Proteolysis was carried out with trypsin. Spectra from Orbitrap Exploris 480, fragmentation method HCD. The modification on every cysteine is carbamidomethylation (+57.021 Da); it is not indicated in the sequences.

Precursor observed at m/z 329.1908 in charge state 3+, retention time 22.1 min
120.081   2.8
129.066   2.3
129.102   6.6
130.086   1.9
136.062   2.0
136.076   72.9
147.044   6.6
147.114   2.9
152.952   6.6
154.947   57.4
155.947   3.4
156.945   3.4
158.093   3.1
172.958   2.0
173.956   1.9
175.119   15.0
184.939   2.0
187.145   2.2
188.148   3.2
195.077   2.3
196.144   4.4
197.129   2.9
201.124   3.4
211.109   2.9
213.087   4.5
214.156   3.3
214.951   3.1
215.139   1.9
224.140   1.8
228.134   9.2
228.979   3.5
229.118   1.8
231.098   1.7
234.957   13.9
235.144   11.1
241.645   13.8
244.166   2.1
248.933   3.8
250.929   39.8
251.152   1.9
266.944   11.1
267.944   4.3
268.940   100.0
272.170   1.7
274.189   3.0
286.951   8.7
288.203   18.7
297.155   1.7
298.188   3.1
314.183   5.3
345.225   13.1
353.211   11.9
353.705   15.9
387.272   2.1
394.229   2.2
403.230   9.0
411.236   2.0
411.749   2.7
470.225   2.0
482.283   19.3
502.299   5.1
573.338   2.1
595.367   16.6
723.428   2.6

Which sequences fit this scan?
YVQIHAVR
Est. probability: 0.99

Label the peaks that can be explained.
136.076 [immonium Y]; 158.093 [y1-NH3]; 175.119 [y1]; 235.144 [a2]; 241.645 [y4^2]; 274.189 [y2]; 298.188 [y5^2]; 345.225 [y3]; 353.705 [y6-NH3^2]; 411.749 [y7^2]; 482.283 [y4]; 595.367 [y5]; 723.428 [y6]

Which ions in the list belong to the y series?
y1, y2, y3, y4, y5, y6 and y7.

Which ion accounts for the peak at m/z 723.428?
What appears at m/z 723.428 is y6, namely the last 6 residues (QIHAVR), charge 1+.

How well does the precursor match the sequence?
The error is +0.1 ppm relative to the theoretical m/z of 329.1908.

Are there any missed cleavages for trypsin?
No.